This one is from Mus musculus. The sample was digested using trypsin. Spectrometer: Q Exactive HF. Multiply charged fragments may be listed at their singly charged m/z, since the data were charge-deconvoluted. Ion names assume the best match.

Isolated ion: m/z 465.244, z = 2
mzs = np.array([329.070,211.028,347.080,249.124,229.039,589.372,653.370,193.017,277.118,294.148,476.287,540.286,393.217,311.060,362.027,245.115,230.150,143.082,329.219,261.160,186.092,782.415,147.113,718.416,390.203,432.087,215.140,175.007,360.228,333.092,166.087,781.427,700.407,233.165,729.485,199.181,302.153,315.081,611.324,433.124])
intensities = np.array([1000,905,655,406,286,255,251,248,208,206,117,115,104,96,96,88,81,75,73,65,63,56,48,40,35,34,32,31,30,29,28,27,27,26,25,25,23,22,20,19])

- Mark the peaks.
  147.113: y1, 294.148: y2, 393.217: y3, 540.286: y4, 653.370: y5, 782.415: y6, 277.118: b2, 390.203: b3, 230.150: y2-CH4SO, 329.219: y3-CH4SO, 476.287: y4-CH4SO, 589.372: y5-CH4SO, 718.416: y6-CH4SO, 249.124: a2, 360.228: LFV internal

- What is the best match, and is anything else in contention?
  1. FELFVM[Oxidation]K 99%